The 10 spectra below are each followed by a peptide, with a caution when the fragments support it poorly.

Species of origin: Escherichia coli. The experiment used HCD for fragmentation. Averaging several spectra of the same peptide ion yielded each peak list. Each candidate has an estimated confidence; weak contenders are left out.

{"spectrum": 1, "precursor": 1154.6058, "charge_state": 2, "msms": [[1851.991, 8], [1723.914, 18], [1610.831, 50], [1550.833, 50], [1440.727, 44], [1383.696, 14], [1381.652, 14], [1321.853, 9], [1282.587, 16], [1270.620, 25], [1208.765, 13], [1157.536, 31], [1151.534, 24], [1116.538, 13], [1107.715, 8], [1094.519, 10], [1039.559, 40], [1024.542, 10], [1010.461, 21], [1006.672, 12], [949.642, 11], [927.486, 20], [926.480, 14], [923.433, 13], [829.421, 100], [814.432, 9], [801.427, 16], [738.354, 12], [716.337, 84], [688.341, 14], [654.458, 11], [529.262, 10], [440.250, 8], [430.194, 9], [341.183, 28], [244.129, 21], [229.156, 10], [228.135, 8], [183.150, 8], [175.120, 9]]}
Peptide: GVAQTQLGLGLLFSGQGSQYQR
Certainty: 0.99
Runners-up: nothing close
Explained intensity: 29%
Backbone bonds with an ion: 11 of 21
Residues whose order the peaks leave open: G1-A3, Q4-Q6, G8-L9, G15-Q16, G17-Q21
Peak assignments:
- 175.120: y1
- 738.354: y6
- 923.433: y8
- 1010.461: y9
- 1157.536: y10
- 1270.620: y11
- 1383.696: y12
- 1440.727: y13
- 1610.831: y15
- 1723.914: y16
- 228.135: b3

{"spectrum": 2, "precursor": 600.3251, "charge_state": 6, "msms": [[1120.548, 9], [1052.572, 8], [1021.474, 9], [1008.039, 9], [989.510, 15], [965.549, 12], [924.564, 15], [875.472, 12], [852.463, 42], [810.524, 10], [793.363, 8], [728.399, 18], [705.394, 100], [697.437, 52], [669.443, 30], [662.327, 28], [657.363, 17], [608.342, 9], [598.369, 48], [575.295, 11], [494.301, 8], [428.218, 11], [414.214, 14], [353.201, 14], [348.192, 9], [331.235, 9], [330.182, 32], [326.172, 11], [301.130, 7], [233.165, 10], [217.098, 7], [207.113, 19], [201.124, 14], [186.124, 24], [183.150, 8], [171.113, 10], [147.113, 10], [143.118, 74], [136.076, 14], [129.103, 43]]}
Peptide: GIIYHVDATQSVGKLPIDLSQLKVDLMSFSGHK
Certainty: 0.90
Runners-up: nothing close
Explained intensity: 31%
Backbone bonds with an ion: 8 of 32
Residues whose order the peaks leave open: G1-I2, I3-L15, P16-K23, D25-L26, F29-H32
Peak assignments:
- 147.113: y1
- 575.295: y5
- 662.327: y6
- 793.363: y7
- 1021.474: y9
- 1120.548: y10
- 1008.039: y18 2+
- 171.113: b2
- 129.103: y1-H2O
- 143.118: a2
- 326.172: internal PID
- 414.214: internal IYH
- 136.076: imm. Y

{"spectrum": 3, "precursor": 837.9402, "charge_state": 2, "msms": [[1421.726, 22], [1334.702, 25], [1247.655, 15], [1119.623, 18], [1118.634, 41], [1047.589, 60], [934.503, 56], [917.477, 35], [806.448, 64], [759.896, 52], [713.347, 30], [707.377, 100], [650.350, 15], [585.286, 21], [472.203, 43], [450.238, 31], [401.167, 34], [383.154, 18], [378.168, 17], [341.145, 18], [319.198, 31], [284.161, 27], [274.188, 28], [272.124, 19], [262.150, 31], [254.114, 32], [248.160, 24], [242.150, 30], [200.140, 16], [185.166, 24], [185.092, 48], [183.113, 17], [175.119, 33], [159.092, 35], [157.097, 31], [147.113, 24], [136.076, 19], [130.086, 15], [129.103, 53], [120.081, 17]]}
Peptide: GVPSSEALQVGSIMATK
Certainty: 0.99
Runners-up: nothing close
Explained intensity: 76%
Backbone bonds with an ion: 14 of 16
Residues whose order the peaks leave open: G1-V2, S12-I13
Peak assignments:
- 147.113: y1
- 248.160: y2
- 319.198: y3
- 450.238: y4
- 650.350: y6
- 707.377: y7
- 806.448: y8
- 934.503: y9
- 1047.589: y10
- 1118.634: y11
- 1247.655: y12
- 1334.702: y13
- 1421.726: y14
- 759.896: y15 2+
- 157.097: b2
- 130.086: y1-NH3
- 917.477: y9-NH3
- 129.103: a2
- 185.092: internal PS
- 242.150: internal LQ
- 254.114: internal PSS-H2O
- 272.124: internal PSS
- 284.161: internal VPS
- 401.167: internal PSSE
- 472.203: internal PSSEA
- 585.286: internal PSSEAL
- 1119.623: y11 13C

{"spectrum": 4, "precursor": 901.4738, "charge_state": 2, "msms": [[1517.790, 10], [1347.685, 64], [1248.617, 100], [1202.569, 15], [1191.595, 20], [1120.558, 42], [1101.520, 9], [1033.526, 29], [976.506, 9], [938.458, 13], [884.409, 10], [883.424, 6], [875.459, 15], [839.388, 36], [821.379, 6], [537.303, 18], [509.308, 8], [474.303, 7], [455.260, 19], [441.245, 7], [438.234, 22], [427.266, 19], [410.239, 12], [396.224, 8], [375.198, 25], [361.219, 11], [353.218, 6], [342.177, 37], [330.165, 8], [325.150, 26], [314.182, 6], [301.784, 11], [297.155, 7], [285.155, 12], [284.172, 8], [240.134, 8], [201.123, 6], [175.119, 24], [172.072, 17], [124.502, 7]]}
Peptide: GNIGIVGASGTGSQELSVR
Certainty: 0.99
Runners-up: nothing close
Explained intensity: 72%
Backbone bonds with an ion: 13 of 18
Residues whose order the peaks leave open: G1-N2, G12-E15, S17-V18
Peak assignments:
- 175.119: y1
- 361.219: y3
- 474.303: y4
- 875.459: y8
- 976.506: y9
- 1033.526: y10
- 1120.558: y11
- 1191.595: y12
- 1248.617: y13
- 1347.685: y14
- 1517.790: y16
- 172.072: b2
- 285.155: b3
- 342.177: b4
- 455.260: b5
- 325.150: b4-NH3
- 438.234: b5-NH3
- 537.303: b6-NH3
- 314.182: a4
- 427.266: a5
- 201.123: internal LS
- 330.165: internal ELS

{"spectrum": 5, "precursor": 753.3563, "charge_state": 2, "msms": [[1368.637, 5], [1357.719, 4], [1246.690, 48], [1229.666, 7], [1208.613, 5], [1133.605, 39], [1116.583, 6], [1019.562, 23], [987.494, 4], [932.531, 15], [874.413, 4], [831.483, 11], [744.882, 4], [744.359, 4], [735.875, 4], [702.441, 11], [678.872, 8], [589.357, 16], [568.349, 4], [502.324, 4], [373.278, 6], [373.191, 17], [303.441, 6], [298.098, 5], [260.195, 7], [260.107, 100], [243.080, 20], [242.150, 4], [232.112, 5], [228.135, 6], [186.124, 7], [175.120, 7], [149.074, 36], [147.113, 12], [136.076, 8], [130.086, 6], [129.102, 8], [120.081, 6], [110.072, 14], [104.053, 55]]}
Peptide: HC(cam)DDLVTEFLTR
Certainty: 0.90
Runners-up: nothing close
Explained intensity: 8%
Backbone bonds with an ion: 3 of 11
Residues whose order the peaks leave open: D3-T11
Peak assignments:
- 175.120: y1
- 1208.613: y10
- 1368.637: y11
- 298.098: b2
- 744.359: p-H2O 2+
- 110.072: imm. H
- 120.081: imm. F

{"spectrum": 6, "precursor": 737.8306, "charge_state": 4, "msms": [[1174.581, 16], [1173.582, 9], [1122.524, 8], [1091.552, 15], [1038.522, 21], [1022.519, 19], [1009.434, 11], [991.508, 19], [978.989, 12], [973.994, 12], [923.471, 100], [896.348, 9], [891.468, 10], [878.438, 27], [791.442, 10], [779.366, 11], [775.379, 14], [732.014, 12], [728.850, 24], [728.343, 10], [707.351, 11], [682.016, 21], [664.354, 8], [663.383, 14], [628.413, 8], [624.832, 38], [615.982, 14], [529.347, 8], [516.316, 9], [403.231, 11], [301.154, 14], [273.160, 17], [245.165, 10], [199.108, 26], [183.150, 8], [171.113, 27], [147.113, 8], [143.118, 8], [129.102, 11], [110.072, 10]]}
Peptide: HWQQGM(ox)HNVAWNALFWC(cam)NHDQPR
Certainty: 0.55
Runners-up: QGLWTYSSIQYMDYDNSVSSTNNFK (confidence 0.15)
Peak assignments for the leading candidate:
- 779.366: y12 2+
- 728.343: b17 3+
- 110.072: imm. H

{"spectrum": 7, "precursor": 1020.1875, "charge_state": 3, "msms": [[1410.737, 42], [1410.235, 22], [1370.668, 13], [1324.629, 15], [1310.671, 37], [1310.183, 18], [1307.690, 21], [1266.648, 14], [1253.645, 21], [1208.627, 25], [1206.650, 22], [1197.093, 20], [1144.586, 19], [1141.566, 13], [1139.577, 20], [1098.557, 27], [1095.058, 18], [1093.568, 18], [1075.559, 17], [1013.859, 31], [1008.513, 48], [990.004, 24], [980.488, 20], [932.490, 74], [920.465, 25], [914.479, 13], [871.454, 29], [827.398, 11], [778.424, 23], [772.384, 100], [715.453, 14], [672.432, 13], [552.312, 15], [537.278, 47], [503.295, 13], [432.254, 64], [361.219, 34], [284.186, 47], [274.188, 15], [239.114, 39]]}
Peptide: HTTVLLDEAVN(deam)GLN(deam)IRPDGIYIDGTFGR
Certainty: 0.90
Runners-up: nothing close
Explained intensity: 23%
Backbone bonds with an ion: 7 of 27
Residues whose order the peaks leave open: H1-T2, T3-L5, L6-E8, V10-R16, P17-D18, G19-D23, G24-R28
Peak assignments:
- 537.278: y5
- 1098.557: y10
- 1310.671: y12
- 1075.559: y20 2+
- 1410.737: y26 2+
- 239.114: b2
- 552.312: b5
- 980.488: b9
- 914.479: b17-H2O 2+

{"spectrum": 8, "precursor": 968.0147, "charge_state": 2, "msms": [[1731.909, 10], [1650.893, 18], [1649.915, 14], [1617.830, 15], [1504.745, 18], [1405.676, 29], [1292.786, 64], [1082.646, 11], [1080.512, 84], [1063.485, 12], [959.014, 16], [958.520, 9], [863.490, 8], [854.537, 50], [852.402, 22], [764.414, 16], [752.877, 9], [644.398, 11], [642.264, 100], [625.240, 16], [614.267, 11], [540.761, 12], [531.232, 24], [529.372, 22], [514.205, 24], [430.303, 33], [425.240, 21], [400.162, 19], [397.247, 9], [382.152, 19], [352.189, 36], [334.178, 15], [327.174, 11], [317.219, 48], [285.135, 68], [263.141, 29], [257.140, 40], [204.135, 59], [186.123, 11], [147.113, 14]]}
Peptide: HFDN(deam)QPIDLPLDVLLGK
Certainty: 0.98
Runners-up: nothing close
Explained intensity: 53%
Backbone bonds with an ion: 11 of 16
Residues whose order the peaks leave open: H1-F2, N4-Q5, P6-I7, D8-L9, P10-L11
Peak assignments:
- 147.113: y1
- 204.135: y2
- 317.219: y3
- 430.303: y4
- 529.372: y5
- 644.398: y6
- 854.537: y8
- 1082.646: y10
- 1292.786: y12
- 1650.893: y15
- 285.135: b2
- 400.162: b3
- 1731.909: b15
- 186.123: y2-H2O
- 382.152: b3-H2O
- 625.240: b5-H2O
- 1063.485: b9-H2O
- 257.140: a2
- 959.014: p-H2O 2+
- 425.240: internal PLDV

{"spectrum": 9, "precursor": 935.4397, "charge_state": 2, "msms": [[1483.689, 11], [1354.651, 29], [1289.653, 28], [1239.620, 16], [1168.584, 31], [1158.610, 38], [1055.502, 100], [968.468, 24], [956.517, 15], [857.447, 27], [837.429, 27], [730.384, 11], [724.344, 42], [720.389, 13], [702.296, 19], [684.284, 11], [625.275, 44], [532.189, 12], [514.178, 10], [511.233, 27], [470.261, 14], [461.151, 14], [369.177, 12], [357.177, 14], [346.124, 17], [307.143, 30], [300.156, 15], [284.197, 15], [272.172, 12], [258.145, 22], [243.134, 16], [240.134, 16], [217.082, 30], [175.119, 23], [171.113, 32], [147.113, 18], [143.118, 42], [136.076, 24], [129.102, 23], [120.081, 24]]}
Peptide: GISEEDAISMIVNGFC(cam)K
Certainty: 0.99
Runners-up: nothing close
Explained intensity: 71%
Backbone bonds with an ion: 14 of 16
Residues whose order the peaks leave open: G1-I2, G14-F15
Peak assignments:
- 147.113: y1
- 307.143: y2
- 511.233: y4
- 625.275: y5
- 724.344: y6
- 837.429: y7
- 968.468: y8
- 1055.502: y9
- 1168.584: y10
- 1239.620: y11
- 1354.651: y12
- 1483.689: y13
- 171.113: b2
- 258.145: b3
- 702.296: b7
- 129.102: y1-H2O
- 240.134: b3-H2O
- 369.177: b4-H2O
- 684.284: b7-H2O
- 143.118: a2
- 217.082: internal SE
- 300.156: internal DAI
- 346.124: internal SEE
- 461.151: internal SEED
- 120.081: imm. F

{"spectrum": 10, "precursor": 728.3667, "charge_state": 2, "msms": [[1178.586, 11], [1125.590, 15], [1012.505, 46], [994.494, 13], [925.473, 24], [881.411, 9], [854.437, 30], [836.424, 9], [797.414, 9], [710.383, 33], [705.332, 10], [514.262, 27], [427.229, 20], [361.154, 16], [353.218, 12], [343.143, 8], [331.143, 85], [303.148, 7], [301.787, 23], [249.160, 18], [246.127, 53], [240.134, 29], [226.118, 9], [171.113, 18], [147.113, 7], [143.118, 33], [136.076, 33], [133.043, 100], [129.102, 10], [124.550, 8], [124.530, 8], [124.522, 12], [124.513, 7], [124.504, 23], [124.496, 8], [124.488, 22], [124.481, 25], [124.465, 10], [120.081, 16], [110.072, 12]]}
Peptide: GIC(cam)LSAGSPVSHSAL
Certainty: 0.99
Runners-up: nothing close
Explained intensity: 58%
Backbone bonds with an ion: 9 of 14
Residues whose order the peaks leave open: G1-I2, P9-V10, H12-L15
Peak assignments:
- 427.229: y4
- 514.262: y5
- 710.383: y7
- 797.414: y8
- 854.437: y9
- 925.473: y10
- 1012.505: y11
- 1125.590: y12
- 171.113: b2
- 331.143: b3
- 836.424: y9-H2O
- 994.494: y11-H2O
- 143.118: a2
- 303.148: a3
- 343.143: internal C(cam)LS-H2O
- 361.154: internal C(cam)LS
- 110.072: imm. H
- 133.043: imm. C(cam)